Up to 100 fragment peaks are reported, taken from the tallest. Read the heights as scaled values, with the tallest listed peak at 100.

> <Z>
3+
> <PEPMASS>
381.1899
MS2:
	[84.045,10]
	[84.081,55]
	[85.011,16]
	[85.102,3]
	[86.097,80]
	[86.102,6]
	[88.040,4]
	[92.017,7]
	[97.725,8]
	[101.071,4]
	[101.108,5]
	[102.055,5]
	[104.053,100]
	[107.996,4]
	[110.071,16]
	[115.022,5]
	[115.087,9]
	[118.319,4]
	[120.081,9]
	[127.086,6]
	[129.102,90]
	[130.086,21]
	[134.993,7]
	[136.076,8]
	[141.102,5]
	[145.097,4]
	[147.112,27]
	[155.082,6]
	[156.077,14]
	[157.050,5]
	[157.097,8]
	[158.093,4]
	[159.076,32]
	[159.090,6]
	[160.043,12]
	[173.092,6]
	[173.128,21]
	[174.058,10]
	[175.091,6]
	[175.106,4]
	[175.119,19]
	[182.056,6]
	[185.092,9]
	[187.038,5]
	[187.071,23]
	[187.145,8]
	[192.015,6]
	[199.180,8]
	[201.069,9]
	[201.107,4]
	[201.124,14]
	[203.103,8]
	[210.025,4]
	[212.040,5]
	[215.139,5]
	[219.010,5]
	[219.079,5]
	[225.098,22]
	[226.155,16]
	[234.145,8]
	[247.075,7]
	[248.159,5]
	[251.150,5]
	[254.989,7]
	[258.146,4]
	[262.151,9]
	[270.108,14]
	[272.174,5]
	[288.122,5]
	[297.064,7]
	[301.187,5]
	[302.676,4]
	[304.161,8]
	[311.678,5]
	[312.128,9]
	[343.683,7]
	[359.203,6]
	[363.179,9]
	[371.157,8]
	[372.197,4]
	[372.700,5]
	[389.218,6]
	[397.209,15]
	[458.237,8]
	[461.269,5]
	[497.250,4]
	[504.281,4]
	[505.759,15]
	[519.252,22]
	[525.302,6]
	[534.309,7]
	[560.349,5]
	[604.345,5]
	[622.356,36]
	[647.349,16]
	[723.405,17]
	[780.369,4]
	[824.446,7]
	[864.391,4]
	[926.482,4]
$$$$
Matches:
#1 MDATTPKYSK | 99%
Modifications: none; Chemical formula: C49H80N12O17S; Theoretical neutral mass: 1140.5485 Da; Error: -0.6 ppm; Share of listed intensity explained: 38%; Backbone bonds with an ion: 9 of 9; Neutral mass: 1140.548 Da; Residues whose order the peaks leave open: none
Assignments: imm K-NH3 (84.081) | imm D (88.040) | imm K (101.108) | imm M (104.053) | y1-H2O (129.102) | y1-NH3 (130.086) | imm Y (136.076) | y1 (147.112) | a2 (219.079) | y2 (234.145) | b2 (247.075) | y5-H2O++ (302.676) | y5++ (311.678) | int PKY (389.218) | y3 (397.209) | y9-NH3++ (497.250) | y9++ (505.759) | y4 (525.302) | y5-H2O (604.345) | y5 (622.356) | y6 (723.405) | y7 (824.446)

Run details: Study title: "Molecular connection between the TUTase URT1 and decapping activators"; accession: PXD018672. The origin of the sample is Arabidopsis thaliana. Digestion: trypsin.